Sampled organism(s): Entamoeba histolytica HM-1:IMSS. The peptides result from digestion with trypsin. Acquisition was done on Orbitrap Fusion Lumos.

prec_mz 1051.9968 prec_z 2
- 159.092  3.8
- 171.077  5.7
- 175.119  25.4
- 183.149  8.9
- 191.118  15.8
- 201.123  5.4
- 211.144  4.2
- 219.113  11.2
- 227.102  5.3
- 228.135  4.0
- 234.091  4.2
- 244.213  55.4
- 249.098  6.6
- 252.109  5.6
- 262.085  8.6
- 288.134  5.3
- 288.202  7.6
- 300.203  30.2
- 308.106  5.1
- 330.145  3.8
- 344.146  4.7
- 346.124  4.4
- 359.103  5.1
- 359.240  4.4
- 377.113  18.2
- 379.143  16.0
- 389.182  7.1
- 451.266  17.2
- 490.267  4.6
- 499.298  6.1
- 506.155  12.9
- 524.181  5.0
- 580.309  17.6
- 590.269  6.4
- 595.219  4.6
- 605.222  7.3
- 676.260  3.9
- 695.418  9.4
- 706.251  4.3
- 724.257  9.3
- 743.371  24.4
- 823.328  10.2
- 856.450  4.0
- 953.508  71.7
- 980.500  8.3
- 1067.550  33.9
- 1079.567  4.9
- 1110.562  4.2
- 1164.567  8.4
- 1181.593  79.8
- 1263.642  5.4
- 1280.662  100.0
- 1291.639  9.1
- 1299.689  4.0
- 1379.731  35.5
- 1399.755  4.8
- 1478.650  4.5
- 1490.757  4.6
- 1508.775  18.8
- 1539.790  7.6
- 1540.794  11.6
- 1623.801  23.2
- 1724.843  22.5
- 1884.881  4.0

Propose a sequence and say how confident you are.
AFC(cam)TDEVVNNPIYEYLR
Estimated confidence: very high, 99%

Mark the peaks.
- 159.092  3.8 ?
- 171.077  5.7 ?
- 175.119  25.4 y1
- 183.149  8.9 internal-PI-CO
- 191.118  15.8 a2
- 201.123  5.4 ?
- 211.144  4.2 internal-PI
- 219.113  11.2 b2
- 227.102  5.3 ?
- 228.135  4.0 ?
- 234.091  4.2 internal-C(cam)T-CO
- 244.213  55.4 ?
- 249.098  6.6 ?
- 252.109  5.6 ?
- 262.085  8.6 internal-C(cam)T
- 288.134  5.3 ?
- 288.202  7.6 y2
- 300.203  30.2 ?
- 308.106  5.1 internal-FC(cam)
- 330.145  3.8 ?
- 344.146  4.7 internal-DEV
- 346.124  4.4 internal-TDE
- 359.103  5.1 internal-C(cam)TD-H2O
- 359.240  4.4 ?
- 377.113  18.2 internal-C(cam)TD
- 379.143  16.0 b3
- 389.182  7.1 ?
- 451.266  17.2 y3
- 490.267  4.6 ?
- 499.298  6.1 ?
- 506.155  12.9 internal-C(cam)TDE
- 524.181  5.0 internal-FC(cam)TD
- 580.309  17.6 y4
- 590.269  6.4 ?
- 595.219  4.6 b5
- 605.222  7.3 ?
- 676.260  3.9 ?
- 695.418  9.4 ?
- 706.251  4.3 b6-H2O
- 724.257  9.3 b6
- 743.371  24.4 y5
- 823.328  10.2 b7
- 856.450  4.0 y6
- 953.508  71.7 y7
- 980.500  8.3 ?
- 1067.550  33.9 y8
- 1079.567  4.9 ?
- 1110.562  4.2 ?
- 1164.567  8.4 y9-NH3
- 1181.593  79.8 y9
- 1263.642  5.4 y10-NH3
- 1280.662  100.0 y10
- 1291.639  9.1 ?
- 1299.689  4.0 ?
- 1379.731  35.5 y11
- 1399.755  4.8 ?
- 1478.650  4.5 ?
- 1490.757  4.6 y12-H2O
- 1508.775  18.8 y12
- 1539.790  7.6 ?
- 1540.794  11.6 ?
- 1623.801  23.2 y13
- 1724.843  22.5 y14
- 1884.881  4.0 y15

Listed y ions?
y1, y2, y3, y4, y5, y6, y7, y8, y9, y10, y11, y12, y13, y14 and y15.

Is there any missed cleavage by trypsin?
No, none.

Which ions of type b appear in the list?
b2, b3, b5, b6 and b7.